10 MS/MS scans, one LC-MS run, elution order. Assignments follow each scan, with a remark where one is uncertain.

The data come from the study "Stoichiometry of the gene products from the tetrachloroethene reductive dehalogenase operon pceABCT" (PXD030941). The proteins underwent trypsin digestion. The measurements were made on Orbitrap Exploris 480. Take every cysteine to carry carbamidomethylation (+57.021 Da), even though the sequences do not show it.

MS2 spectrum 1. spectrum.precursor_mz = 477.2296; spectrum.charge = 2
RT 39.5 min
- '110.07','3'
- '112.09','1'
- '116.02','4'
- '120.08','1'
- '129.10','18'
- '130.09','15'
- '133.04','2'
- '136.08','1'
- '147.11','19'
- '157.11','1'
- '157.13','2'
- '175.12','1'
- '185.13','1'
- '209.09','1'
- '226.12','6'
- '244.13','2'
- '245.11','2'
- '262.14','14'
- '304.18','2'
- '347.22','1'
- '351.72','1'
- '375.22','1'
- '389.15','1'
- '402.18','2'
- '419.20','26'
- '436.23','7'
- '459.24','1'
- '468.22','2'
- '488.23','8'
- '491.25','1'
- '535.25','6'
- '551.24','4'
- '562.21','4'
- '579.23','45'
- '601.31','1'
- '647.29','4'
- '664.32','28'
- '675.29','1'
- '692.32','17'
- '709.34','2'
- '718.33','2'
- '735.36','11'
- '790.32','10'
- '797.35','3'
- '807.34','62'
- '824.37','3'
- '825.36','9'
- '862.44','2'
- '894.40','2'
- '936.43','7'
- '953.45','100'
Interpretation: RFDCLDK, probability 0.99
Interpreted peaks:
immonium R-17	112.09
immonium F	120.08
y1-18	129.10
y1-17	130.09
immonium C(cam)	133.04
y1	147.11
y2-18	244.13
y2-17	245.11
y2	262.14
b2	304.18
y3	375.22
internal DCL	389.15
b3-17	402.18
b3	419.20
p-18^2+	468.22
y4	535.25
a4	551.24
b4-17	562.21
b4	579.23
a5	664.32
b5-17	675.29
b5	692.32
b6-17	790.32
y6	797.35
b6	807.34
p	953.45

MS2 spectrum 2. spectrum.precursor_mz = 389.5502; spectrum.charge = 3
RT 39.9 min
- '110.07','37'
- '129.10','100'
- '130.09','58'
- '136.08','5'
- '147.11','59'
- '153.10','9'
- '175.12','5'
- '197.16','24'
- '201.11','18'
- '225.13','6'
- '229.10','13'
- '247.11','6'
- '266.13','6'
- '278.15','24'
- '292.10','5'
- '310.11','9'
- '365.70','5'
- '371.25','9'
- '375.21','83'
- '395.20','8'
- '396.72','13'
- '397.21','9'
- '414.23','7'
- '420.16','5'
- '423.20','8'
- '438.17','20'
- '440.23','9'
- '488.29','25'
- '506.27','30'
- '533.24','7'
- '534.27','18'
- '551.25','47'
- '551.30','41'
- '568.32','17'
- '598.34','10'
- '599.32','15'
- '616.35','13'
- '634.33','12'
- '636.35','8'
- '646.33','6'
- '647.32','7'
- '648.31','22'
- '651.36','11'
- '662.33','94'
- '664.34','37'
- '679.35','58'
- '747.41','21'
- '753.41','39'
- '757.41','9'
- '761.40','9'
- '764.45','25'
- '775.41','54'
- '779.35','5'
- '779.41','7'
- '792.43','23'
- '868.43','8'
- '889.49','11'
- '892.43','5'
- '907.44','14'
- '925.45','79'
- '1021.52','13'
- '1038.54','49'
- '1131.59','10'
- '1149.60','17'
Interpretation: KIGDHQLPMK, probability 0.99
Interpreted peaks:
immonium H	110.07
y1-18	129.10
y1-17	130.09
y1	147.11
internal PM-28	201.11
internal PM	229.10
internal HQ	266.13
y2	278.15
internal GDH	310.11
y3	375.21
b7^2+	396.72
b4-17	397.21
b4	414.23
internal IGDH	423.20
internal GDHQ	438.17
y4	488.29
b5-17	534.27
b5	551.30
y5-17	599.32
y5	616.35
a6	651.36
b6-17	662.33
b6	679.35
y6	753.41
a7	764.45
b7-17	775.41
b7	792.43
y7	868.43
b8	889.49
y8-18	907.44
y8	925.45
y9-17	1021.52
y9	1038.54

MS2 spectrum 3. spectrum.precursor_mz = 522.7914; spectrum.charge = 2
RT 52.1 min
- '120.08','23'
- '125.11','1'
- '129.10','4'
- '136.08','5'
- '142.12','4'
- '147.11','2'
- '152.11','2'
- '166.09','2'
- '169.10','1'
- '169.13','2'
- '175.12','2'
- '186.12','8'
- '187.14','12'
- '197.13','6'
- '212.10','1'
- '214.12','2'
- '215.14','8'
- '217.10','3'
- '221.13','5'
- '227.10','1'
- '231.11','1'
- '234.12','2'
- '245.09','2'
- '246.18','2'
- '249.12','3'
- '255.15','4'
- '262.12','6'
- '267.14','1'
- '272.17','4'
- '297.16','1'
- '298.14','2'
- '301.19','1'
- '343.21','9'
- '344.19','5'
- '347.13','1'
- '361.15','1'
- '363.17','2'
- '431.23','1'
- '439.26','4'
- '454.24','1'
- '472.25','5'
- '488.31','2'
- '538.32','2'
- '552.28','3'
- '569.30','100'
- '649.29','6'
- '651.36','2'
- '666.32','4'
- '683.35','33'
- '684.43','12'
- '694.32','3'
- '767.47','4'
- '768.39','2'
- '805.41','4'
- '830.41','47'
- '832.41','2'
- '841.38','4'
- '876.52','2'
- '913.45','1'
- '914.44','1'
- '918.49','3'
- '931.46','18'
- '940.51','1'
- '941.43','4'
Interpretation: NVM[Oxidation]PVLEVK, probability 0.90
Interpreted peaks:
y1-18	129.10
y1	147.11
a2	186.12
b2	214.12
y2	246.18
b3-64	297.16
b3	361.15
y4	488.31
y6	684.43
y7-64	767.47

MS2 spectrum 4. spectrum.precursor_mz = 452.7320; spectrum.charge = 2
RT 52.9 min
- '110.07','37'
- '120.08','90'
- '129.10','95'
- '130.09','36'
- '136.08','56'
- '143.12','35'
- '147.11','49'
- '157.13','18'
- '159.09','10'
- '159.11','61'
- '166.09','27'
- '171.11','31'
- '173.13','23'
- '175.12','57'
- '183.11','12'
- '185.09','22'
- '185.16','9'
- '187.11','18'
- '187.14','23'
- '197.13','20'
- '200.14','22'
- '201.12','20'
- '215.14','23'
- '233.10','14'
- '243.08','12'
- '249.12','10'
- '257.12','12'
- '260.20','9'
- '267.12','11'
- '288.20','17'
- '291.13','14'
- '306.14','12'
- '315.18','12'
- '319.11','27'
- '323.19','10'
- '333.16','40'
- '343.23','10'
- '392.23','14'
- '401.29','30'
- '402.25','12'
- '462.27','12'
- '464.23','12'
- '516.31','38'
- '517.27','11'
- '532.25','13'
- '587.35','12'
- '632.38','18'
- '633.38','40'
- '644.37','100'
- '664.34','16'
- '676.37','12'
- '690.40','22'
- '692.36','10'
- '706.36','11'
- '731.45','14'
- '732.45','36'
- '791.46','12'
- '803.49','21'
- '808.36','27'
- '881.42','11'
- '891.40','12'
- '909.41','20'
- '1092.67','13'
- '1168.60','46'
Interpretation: EMGADILR, probability 0.99
Interpreted peaks:
y1	175.12
a2	233.10
b2-18	243.08
y2	288.20
y3	401.29
y4	516.31
y5	587.35
y6	644.37

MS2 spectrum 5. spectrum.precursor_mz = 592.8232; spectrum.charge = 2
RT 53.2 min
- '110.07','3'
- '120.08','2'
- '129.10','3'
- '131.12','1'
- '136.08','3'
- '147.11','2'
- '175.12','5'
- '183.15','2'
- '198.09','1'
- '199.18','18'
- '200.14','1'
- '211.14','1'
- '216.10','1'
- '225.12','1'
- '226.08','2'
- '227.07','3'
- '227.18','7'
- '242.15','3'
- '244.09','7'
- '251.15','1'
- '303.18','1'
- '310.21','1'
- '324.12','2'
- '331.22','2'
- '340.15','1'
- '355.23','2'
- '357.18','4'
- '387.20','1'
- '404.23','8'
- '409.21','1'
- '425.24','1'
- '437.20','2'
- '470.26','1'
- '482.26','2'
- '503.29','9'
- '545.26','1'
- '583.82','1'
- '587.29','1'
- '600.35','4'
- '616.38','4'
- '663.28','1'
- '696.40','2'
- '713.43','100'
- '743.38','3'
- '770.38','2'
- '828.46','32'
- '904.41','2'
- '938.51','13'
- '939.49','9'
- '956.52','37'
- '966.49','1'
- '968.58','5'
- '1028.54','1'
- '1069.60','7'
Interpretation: [Gln->pyro-Glu]-QSLIGVSADRR, probability 0.90
Interpreted peaks:
y1	175.12
y2	331.22
b4	425.24
b5	482.26
p-18^2+	583.82
y5-17	587.29
y7-17	743.38
y9-18	968.58
Likely co-fragmented peptide: ILQDPIVTQR, charge 2, m/z 591.85; its peaks: b2 227.18, y2 303.18, b3 355.23, y3 404.23, b4 470.26, y4 503.29, y5 616.38, y6 713.43, y7 828.46, y8 956.52, y9 1069.60

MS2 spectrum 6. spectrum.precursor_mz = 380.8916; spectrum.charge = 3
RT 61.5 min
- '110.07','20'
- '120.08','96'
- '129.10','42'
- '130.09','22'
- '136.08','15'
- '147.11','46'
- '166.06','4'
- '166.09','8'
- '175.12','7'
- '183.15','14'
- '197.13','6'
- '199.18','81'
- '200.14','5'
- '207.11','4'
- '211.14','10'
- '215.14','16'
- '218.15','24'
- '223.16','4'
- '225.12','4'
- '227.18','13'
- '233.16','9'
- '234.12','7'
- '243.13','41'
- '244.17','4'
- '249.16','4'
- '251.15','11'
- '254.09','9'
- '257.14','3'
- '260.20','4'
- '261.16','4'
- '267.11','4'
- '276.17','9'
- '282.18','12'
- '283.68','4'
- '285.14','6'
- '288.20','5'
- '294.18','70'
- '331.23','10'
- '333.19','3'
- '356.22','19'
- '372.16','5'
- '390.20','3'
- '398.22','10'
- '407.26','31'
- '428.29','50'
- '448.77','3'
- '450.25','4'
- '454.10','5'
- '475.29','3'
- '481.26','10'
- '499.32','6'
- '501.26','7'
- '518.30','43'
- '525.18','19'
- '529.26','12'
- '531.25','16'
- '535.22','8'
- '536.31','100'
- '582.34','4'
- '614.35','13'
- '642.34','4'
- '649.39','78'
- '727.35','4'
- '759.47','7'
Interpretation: MLHFLAPLAK, probability 0.99
Interpreted peaks:
immonium H	110.07
immonium F	120.08
y1-18	129.10
y1-17	130.09
y1	147.11
y2-18	200.14
y2	218.15
internal LAP	282.18
y3	331.23
internal LHF	398.22
y4	428.29
y8^2+	448.77
y5	499.32
a4	501.26
b4	529.26
a5	614.35
b5	642.34
y7	759.47

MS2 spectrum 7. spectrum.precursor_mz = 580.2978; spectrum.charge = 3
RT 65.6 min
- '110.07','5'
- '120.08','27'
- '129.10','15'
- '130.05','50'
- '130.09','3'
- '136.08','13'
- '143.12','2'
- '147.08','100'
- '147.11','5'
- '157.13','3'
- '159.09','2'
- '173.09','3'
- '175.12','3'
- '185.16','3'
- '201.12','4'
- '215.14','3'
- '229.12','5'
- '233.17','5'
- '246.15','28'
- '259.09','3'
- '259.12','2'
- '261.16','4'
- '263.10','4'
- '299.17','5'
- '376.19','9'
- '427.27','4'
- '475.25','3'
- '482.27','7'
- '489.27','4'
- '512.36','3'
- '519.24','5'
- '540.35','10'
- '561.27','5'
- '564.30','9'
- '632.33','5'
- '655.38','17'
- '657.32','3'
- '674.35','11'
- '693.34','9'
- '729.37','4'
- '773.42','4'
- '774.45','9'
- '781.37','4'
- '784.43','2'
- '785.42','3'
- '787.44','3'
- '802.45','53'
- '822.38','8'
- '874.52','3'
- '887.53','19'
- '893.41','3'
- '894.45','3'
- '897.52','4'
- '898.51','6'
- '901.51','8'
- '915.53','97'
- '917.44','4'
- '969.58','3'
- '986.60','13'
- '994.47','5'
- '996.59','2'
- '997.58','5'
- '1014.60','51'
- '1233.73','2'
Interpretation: LFEELLTAEEGTSATK, probability 0.90
Interpreted peaks:
immonium F	120.08
y1-18	129.10
y1-17	130.09
y1	147.11
a2	233.17
b2	261.16
y5-18	489.27
b4	519.24
y6	564.30
b5	632.33
y7	693.34
y8	822.38
y9	893.41
y10	994.47

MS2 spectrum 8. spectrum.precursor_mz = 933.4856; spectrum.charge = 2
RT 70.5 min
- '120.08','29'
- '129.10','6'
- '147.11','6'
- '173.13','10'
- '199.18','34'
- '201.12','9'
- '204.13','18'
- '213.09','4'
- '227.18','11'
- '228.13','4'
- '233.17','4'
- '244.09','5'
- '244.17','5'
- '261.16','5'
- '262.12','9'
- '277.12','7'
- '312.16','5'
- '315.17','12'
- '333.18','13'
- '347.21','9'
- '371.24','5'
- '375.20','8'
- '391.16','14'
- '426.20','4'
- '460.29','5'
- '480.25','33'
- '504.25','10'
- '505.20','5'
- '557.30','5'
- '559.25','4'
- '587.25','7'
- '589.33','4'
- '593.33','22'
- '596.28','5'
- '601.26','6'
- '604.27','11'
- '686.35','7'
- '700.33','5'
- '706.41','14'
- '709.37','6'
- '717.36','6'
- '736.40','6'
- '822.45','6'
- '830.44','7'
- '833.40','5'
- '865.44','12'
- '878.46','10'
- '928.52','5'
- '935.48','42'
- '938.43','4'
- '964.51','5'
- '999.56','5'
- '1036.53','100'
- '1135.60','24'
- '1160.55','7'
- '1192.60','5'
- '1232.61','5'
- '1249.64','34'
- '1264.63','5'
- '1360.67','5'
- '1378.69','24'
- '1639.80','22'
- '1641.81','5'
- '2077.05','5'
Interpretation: IIGGFENVTGGDILFEGK, probability 0.99
Interpreted peaks:
immonium F	120.08
y1-18	129.10
y1	147.11
internal VT-28	173.13
a2	199.18
internal VT	201.12
y2	204.13
b2	227.18
internal IGG	228.13
internal LF-28	233.17
internal EN	244.09
internal LF	261.16
internal GGF	262.12
internal FE	277.12
y3-18	315.17
y3	333.18
internal IGGF	375.20
internal FEN	391.16
y4	480.25
y5	593.33
y6	706.41
b8	830.44
y8	878.46
y9	935.48
y10	1036.53
y11	1135.60
b12	1160.55
y12-17	1232.61
y12	1249.64
y13-18	1360.67
y13	1378.69
y16	1639.80

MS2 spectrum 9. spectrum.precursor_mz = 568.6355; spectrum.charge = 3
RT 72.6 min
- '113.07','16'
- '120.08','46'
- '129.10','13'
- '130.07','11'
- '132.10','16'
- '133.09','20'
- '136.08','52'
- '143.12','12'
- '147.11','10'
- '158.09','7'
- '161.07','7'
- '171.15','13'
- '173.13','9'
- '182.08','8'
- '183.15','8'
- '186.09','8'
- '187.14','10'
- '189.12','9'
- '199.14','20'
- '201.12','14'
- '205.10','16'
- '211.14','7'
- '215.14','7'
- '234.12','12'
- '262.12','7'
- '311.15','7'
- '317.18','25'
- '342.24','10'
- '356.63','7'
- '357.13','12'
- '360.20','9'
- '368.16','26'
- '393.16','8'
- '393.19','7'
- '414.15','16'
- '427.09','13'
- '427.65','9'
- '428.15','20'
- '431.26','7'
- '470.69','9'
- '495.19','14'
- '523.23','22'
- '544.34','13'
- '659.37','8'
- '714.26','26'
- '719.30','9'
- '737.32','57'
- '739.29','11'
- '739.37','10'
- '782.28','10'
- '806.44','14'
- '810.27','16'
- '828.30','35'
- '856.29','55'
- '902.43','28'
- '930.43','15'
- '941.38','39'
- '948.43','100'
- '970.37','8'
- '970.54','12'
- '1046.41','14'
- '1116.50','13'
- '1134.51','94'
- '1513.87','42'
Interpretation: M[Oxidation]LVMQPQGLMDIIAK, probability 0.40 or MLVM[Oxidation]QPQGLMDIIAK, probability 0.20
Interpreted peaks under the best match:
y1-18	129.10
y1	147.11
y2-17	201.12
b3	360.20
y9-18	970.54

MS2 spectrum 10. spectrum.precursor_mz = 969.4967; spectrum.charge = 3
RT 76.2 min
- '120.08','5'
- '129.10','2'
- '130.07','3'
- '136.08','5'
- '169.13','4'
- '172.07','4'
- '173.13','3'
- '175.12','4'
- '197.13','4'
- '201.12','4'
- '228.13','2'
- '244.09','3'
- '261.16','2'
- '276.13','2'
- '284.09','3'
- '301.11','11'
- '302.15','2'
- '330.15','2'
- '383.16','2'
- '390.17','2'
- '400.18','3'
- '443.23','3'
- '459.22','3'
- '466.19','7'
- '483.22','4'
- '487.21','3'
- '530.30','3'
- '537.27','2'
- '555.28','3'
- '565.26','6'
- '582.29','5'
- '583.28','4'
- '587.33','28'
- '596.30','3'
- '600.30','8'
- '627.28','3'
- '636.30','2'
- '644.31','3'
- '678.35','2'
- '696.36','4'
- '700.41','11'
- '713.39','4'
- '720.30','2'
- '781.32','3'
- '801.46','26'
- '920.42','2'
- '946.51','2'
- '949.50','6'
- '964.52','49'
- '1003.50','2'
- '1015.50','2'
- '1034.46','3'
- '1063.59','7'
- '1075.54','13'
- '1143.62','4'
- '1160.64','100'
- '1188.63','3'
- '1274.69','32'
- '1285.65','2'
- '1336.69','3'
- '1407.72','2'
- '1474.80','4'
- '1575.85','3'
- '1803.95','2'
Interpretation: GNEVSIIFQDPMTSLNPVYTIGNQIR, probability 0.99
Interpreted peaks:
immonium F	120.08
immonium Y	136.08
internal PV-28	169.13
b2	172.07
internal SI-28	173.13
y1	175.12
internal PV	197.13
internal SI	201.12
internal LN	228.13
internal NE	244.09
internal IF	261.16
internal FQ	276.13
b3-17	284.09
b3	301.11
internal PMT	330.15
b4-17	383.16
b4	400.18
a5	459.22
b5	487.21
y4	530.30
b6-18	582.29
b6-17	583.28
y5	587.33
b6	600.30
internal PMTSLN	644.31
b7-17	696.36
y6	700.41
b7	713.39
y7	801.46
y8-18	946.51
y8	964.52
y18-17^2+	1015.50
y9	1063.59
y10-17	1143.62
y10	1160.64
y11	1274.69
y13	1474.80
y14	1575.85
y16	1803.95